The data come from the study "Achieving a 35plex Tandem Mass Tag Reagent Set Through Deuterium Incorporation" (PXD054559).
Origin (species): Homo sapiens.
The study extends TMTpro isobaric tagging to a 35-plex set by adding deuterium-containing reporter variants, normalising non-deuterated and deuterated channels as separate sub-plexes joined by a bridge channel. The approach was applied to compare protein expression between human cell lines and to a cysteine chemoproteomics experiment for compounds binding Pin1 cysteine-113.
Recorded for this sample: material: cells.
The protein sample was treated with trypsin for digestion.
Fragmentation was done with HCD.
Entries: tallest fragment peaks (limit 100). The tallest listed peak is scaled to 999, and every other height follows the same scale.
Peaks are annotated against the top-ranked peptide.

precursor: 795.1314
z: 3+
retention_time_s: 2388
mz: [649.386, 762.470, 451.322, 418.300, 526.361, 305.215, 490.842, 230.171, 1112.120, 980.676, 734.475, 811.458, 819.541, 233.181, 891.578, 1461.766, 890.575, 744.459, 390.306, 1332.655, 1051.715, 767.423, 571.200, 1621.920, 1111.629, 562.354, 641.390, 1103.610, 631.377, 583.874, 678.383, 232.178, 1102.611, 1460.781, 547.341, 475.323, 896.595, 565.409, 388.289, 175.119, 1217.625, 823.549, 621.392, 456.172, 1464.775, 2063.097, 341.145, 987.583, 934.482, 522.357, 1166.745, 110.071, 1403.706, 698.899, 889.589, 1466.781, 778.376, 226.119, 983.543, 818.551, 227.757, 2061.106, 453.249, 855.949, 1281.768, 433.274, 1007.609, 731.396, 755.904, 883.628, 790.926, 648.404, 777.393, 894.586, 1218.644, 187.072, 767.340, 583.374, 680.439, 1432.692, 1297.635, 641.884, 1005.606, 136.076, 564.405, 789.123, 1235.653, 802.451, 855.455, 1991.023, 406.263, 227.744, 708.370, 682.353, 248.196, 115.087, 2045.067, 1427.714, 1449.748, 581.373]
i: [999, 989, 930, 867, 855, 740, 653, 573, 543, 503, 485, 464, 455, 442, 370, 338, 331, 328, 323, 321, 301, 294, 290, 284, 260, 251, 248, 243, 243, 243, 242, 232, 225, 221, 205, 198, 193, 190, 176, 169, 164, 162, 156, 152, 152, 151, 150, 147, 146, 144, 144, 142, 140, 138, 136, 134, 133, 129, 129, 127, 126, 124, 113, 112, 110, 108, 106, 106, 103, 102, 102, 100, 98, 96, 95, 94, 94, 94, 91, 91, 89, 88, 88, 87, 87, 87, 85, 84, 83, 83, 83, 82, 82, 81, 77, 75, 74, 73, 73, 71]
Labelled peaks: y1 at 451.322, y2 at 883.628, y3 at 980.676, y3 2+ at 490.842, y4 at 1051.715, y4 2+ at 526.361, y5 at 1166.745, y5 2+ at 583.874, y6 at 1281.768, y6 2+ at 641.390, y7 2+ at 698.899, y9 at 1621.920, y9 2+ at 811.458, y13 2+ at 983.543, b1 at 418.300, b2 at 475.323, b3 at 562.354, b4 at 649.386, b5 at 762.470, b7 at 987.583, b8 at 1102.611, b10 at 1332.655, b11 at 1403.706, y9-H2O 2+ at 802.451, b4-H2O at 631.377, b5-H2O at 744.459, a1 at 390.306, a4 at 621.392, a5 at 734.475, precursor-H2O 3+ at 789.123, int(DA) at 187.072, int(PQ) at 226.119, int(PQD) at 341.145, int(PQDD) at 456.172, int(PQDDD) at 571.200, cleaved tag at 305.215, b8 iso1 at 1103.610
Sequence: [+304.2071]-IGSSLPQDDDAPK[+304.2071]K[+304.2071]
Conf.: good, 90%
Modified residues: a TMTpro tag on the N-terminus, a TMTpro tag on K13 and a TMTpro tag on K14 | Formula: C86[13C]21H178N20[15N]6O33 | Calculated monoisotopic mass: 2382.3576 Da | Precursor error: +6.2 ppm | Bond coverage: 12 of 13 | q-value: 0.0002 | Organism: Homo sapiens | Measured neutral mass: 2382.372 Da | Residues whose order the peaks leave open: P6-Q7